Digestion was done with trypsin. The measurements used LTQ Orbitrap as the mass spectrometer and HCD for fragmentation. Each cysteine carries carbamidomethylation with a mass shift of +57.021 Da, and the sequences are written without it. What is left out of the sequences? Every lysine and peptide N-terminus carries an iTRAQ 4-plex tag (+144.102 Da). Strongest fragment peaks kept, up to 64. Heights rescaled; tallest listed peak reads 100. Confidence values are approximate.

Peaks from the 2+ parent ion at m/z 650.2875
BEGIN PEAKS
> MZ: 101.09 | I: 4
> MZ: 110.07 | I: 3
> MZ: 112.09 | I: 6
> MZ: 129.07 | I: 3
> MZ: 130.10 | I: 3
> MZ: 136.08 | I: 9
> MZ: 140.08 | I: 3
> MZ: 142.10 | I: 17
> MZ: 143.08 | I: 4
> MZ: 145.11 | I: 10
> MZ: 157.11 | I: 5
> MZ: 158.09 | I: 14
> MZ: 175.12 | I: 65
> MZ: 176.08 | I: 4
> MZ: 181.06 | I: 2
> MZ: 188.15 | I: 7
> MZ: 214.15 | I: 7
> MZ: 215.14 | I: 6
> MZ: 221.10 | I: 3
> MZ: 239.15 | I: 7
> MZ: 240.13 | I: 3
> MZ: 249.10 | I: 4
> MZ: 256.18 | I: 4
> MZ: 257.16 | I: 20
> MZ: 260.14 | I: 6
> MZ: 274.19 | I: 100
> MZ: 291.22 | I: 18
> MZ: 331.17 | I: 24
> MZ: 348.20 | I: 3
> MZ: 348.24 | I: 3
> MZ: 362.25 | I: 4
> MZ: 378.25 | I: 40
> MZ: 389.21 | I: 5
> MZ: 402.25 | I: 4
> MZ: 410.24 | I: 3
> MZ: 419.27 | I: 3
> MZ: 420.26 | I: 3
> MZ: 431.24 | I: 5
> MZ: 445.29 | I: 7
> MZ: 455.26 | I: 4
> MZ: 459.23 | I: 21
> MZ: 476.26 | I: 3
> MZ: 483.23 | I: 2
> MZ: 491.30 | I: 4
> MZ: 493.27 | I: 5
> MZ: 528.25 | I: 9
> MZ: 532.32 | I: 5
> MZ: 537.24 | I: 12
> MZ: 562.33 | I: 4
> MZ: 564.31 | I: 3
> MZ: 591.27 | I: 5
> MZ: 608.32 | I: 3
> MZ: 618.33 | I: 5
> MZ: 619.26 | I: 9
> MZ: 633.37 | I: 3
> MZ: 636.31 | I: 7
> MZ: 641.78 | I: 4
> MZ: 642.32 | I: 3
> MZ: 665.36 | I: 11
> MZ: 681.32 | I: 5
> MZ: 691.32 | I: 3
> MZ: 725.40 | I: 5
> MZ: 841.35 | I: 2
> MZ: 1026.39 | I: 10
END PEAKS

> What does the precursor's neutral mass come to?
Result 1298.560 Da; calc: (m/z − 1.00728) × 2.

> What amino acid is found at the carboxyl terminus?
Arginine (R)

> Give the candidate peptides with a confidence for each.
#1 ADQCYEDVR: very high

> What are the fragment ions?
y(1): 175.12
y(2): 274.19
y(3): 389.21
y(5): 681.32
y(6): 841.35
b(2): 331.17
b(3): 459.23
b(4): 619.26
b(7): 1026.39
y(1)-H2O: 157.11
y(1)-NH3: 158.09
y(2)-H2O: 256.18
y(2)-NH3: 257.16
a(1): 188.15
a(3): 431.24
a(4): 591.27
parent-NH3^2+: 641.78
immonium R-NH3: 112.09
immonium Y: 136.08
tag ion: 145.11

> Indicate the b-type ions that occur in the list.
b2, b3, b4 and b7.

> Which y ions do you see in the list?
y1, y2, y3, y5 and y6.